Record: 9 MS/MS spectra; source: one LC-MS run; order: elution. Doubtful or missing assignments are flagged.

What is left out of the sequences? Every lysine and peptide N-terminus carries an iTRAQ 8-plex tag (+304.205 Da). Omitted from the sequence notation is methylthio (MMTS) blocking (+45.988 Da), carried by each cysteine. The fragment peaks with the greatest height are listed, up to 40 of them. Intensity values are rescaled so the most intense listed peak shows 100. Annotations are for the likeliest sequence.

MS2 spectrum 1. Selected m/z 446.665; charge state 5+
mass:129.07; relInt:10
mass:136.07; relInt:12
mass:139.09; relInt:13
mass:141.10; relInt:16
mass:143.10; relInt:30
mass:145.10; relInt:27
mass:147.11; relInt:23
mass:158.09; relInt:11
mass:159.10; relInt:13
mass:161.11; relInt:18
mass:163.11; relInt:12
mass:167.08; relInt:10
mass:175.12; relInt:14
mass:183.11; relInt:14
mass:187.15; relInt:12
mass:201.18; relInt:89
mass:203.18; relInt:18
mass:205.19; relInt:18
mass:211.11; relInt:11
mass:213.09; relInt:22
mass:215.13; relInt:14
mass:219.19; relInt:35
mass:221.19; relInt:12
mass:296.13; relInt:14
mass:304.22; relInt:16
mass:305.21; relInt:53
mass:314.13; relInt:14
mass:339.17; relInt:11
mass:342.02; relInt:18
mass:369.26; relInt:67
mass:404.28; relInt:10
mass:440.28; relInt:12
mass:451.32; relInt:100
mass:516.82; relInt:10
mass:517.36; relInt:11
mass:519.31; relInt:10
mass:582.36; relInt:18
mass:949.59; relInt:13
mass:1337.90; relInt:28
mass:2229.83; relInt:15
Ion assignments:
296.13	internal-PDT-H2O
305.21	intact tag
314.13	internal-PDT
369.26	b1^2
451.32	y1
516.82	b4-H2O^2
582.36	y2
949.59	b3
ID: KPDTIEVQQMK, fairly high
Mods: only the fixed ones; Theoretical neutral mass: 2228.2967 Da; Backbone bonds with an ion: 4 of 10

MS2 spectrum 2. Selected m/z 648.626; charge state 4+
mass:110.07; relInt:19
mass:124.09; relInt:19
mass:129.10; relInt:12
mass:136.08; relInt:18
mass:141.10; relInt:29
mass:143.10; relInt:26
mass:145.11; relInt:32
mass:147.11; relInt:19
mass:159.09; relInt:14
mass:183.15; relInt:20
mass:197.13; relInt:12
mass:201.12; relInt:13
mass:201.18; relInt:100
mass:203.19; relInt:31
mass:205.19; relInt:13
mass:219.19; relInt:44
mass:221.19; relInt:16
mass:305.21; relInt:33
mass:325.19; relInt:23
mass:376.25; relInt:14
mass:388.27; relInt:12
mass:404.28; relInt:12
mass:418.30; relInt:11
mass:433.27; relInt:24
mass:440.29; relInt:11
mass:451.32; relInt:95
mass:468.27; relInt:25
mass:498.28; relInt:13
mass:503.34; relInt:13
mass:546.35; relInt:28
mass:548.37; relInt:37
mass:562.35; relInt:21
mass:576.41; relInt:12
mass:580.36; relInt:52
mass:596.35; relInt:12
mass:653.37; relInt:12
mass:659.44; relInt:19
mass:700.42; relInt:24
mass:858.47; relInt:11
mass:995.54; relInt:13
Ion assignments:
305.21	intact tag
376.25	b1
433.27	b2
451.32	y1
546.35	b3
562.35	y2-H2O
580.36	y2
659.44	b4
700.42	b11^2
ID: AGLLAGDRLVEVNGENVEK, fairly high
Mods: only the fixed ones; Theoretical neutral mass: 2590.4540 Da; Backbone bonds with an ion: 7 of 18; Species: Homo sapiens

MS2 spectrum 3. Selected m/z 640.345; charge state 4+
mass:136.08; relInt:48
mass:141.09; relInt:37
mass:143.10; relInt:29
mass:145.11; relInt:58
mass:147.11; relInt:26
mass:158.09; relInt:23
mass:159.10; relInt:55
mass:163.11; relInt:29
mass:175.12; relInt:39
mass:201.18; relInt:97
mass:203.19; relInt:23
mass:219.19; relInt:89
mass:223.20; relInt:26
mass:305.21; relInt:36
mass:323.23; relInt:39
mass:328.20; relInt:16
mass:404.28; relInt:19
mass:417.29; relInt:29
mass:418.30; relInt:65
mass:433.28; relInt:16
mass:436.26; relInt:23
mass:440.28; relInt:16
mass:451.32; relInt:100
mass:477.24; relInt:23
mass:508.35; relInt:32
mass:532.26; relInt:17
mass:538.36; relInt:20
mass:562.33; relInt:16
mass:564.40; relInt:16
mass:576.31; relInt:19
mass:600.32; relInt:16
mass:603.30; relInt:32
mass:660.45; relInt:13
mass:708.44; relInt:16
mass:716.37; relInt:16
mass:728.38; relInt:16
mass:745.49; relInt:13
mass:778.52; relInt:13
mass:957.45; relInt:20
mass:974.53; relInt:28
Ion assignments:
136.08	imm. Y
305.21	intact tag
418.30	b1
451.32	y1
508.35	y2
745.49	b4
ID: IIVDTYGGWGAHGGGAFSGK, low

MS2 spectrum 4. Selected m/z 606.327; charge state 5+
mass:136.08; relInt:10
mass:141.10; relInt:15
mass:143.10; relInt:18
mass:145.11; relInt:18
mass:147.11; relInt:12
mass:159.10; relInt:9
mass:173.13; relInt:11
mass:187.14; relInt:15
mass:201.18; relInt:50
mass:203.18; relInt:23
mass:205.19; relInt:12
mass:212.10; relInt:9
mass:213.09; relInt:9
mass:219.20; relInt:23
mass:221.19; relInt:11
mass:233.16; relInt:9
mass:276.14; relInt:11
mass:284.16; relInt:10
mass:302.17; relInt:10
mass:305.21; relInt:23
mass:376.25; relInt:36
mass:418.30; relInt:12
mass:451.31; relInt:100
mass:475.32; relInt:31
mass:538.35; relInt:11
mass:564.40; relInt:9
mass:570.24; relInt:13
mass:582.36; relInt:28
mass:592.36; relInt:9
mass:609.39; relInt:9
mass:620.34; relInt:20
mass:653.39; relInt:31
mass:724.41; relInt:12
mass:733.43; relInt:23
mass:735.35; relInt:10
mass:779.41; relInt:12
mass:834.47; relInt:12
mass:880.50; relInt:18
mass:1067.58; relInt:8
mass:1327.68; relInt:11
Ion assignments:
136.08	imm. Y
284.16	internal-TIS-H2O
302.17	internal-TIS
305.21	intact tag
376.25	b1
451.31	y1
475.32	b2
582.36	y2
653.39	y3
1067.58	b7
1327.68	b9
ID: AVTGYRDPYTEQTISLFQAMK, fairly high
Mods: only the fixed ones; Theoretical neutral mass: 3026.5997 Da; Backbone bonds with an ion: 7 of 20; Species: Homo sapiens

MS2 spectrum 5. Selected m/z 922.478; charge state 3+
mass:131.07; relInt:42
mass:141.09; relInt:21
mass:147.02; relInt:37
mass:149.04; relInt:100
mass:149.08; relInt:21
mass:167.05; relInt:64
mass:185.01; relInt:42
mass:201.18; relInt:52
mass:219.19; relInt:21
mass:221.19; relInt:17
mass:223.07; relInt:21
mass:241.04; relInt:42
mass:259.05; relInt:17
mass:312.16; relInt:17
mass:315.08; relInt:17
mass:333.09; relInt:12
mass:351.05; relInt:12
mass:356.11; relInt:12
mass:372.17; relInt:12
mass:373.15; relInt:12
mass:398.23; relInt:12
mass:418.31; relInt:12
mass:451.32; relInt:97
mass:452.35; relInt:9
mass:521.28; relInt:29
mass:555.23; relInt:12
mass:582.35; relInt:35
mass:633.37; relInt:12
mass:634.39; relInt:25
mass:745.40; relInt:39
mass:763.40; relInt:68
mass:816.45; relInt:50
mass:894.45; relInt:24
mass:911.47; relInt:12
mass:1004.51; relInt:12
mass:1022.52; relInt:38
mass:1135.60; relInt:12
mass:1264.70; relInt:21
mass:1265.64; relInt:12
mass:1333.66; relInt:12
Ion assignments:
451.32	y1
521.28	b2
582.35	y2
745.40	b4-H2O
763.40	b4
816.45	y4
894.45	b5
1004.51	b6-H2O
1022.52	b6
1135.60	b7
1333.66	b9-H2O
ID: TDLEMQIESLNEELAYMK, fairly high
Mods: only the fixed ones; Theoretical neutral mass: 2764.4124 Da; Backbone bonds with an ion: 8 of 17

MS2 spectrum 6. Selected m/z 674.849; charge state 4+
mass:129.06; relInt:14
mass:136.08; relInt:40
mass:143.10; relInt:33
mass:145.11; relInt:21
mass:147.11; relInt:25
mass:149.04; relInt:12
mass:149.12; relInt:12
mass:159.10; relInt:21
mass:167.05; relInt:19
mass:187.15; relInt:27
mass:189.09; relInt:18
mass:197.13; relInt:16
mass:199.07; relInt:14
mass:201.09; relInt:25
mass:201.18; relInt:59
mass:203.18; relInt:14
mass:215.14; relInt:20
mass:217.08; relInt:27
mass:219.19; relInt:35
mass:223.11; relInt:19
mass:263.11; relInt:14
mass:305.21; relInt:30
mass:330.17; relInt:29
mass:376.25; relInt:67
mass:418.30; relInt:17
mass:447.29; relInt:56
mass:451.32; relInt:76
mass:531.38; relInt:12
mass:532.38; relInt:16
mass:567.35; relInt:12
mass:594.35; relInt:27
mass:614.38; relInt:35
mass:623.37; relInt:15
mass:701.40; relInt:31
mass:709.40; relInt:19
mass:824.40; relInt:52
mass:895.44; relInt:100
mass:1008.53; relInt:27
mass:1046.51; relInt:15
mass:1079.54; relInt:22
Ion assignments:
136.08	imm. Y
376.25	b1
447.29	b2
451.32	y1
594.35	b3
614.38	y2
701.40	y3
824.40	b5
895.44	b6
1008.53	b7
1046.51	y6
ID: AAFDDAIAELDTLSEESYK, high
Mods: only the fixed ones; Theoretical neutral mass: 2695.3690 Da; Backbone bonds with an ion: 10 of 18; Species: Homo sapiens

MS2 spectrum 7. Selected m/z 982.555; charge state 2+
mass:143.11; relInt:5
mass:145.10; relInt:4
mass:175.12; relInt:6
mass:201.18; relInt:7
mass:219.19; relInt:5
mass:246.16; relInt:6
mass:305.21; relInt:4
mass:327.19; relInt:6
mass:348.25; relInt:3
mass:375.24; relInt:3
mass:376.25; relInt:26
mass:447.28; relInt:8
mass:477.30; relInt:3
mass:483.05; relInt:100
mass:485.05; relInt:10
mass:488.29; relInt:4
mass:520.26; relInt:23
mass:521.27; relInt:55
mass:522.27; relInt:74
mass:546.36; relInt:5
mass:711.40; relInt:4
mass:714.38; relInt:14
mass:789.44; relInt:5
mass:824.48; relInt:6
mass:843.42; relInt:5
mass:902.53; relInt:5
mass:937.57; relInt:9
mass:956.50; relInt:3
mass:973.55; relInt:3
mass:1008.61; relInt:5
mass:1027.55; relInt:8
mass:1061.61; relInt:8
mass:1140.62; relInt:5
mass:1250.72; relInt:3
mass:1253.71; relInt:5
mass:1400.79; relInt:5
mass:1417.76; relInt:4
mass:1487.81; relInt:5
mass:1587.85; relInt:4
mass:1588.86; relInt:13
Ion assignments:
175.12	y1
246.16	y2
305.21	intact tag
348.25	a1
376.25	b1
477.30	b2
488.29	y4
711.40	b4
714.38	y6
824.48	b5
843.42	y7
937.57	b6
956.50	y8
973.55	precursor-H2O^2
1008.61	b7
1027.55	y9
1140.62	y10
1250.72	b9
1253.71	y11
1400.79	y12
1487.81	y13
1588.86	y14
ID: ATSFLLALEPELEAR, high
Mods: only the fixed ones; Theoretical neutral mass: 1963.0933 Da; Backbone bonds with an ion: 12 of 14; Species: Homo sapiens
Apparently also in the isolation window: AAVENLPTFLVELSR, charge 2, m/z 982.06; its peaks: b3 546.36, b5 789.44, b6 902.53, y9 1061.61

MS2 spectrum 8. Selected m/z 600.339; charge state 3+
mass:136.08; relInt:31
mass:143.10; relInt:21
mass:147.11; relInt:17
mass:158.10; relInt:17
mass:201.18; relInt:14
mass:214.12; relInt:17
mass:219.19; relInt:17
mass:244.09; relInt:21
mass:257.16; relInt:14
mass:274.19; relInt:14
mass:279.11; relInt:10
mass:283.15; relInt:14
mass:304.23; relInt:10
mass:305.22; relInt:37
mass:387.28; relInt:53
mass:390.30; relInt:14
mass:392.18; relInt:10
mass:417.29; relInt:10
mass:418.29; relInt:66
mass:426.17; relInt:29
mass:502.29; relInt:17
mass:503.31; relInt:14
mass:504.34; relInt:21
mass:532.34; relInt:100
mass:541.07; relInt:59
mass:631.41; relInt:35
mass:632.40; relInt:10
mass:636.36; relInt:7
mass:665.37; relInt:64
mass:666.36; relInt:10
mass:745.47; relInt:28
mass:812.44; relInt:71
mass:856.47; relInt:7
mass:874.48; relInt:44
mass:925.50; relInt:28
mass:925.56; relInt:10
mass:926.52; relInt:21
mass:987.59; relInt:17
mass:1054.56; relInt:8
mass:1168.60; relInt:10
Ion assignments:
136.08	imm. Y
158.10	y1-NH3
214.12	internal-NV
244.09	internal-NE
257.16	y2-NH3
274.19	y2
305.22	intact tag
387.28	y3
390.30	a1
392.18	internal-YDL
418.29	b1
426.17	internal-FYD
504.34	a2
532.34	b2
631.41	b3
665.37	y5
745.47	b4
812.44	y6
856.47	b5-H2O
874.48	b5
987.59	b6
1054.56	y8
1168.60	y9
ID: INVNEIFYDLVR, high
Mods: only the fixed ones; Theoretical neutral mass: 1797.9932 Da; Backbone bonds with an ion: 9 of 11

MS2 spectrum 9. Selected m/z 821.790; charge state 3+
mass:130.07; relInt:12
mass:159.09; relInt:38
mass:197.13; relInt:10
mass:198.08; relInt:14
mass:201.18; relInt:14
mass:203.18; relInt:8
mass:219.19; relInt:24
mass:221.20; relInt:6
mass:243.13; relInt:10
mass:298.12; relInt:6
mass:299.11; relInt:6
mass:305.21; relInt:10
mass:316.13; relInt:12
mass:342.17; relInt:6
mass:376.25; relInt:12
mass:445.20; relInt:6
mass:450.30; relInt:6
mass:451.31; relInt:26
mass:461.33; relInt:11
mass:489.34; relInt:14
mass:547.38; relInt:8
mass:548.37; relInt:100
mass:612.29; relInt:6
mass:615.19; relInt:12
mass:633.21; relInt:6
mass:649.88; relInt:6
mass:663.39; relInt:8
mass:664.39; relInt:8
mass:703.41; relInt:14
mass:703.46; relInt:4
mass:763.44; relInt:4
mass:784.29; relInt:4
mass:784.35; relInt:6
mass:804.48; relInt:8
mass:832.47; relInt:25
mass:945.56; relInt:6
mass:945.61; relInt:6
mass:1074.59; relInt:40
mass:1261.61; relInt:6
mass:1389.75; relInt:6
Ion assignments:
159.09	imm. W
243.13	internal-EL
305.21	intact tag
376.25	b1
451.31	y1
489.34	b2
548.37	y2
663.39	y3
804.48	a5
832.47	b5
945.56	b6
1074.59	b7
1389.75	y9
ID: ALVDELEWEIAQVDPK, high
Mods: only the fixed ones; Theoretical neutral mass: 2462.3518 Da; Backbone bonds with an ion: 8 of 15; Species: Homo sapiens

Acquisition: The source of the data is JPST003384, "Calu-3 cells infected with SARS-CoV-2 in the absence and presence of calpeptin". The sample derives from Homo sapiens. Conditions of this sample: strain: Calu-3; material: cells. The protease used was trypsin. Tandem mass spectra were obtained on TripleTOF 5600.